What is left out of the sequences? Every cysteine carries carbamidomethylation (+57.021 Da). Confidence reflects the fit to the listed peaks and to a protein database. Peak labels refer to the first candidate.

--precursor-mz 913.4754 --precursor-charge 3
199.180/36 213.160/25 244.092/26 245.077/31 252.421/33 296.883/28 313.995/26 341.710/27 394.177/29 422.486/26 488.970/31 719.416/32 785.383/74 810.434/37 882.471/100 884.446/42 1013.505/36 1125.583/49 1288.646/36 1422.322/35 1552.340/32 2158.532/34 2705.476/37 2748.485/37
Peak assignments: y7 785.383 | b7 810.434 | y8 884.446 | y10 1125.583 | y11 1288.646
Rank 1: DLKPENLLIDNQGYIQVTDFGFAK
Confidence: 0.60
Next best: none found
Observed mass: 2737.404 Da

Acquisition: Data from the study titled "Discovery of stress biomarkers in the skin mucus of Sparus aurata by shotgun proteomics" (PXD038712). The sample material stems from Sparus aurata. Conditions of this sample: material: skin mucus; treatment: hypoxia. The digestion used trypsin. Spectra from Q Exactive.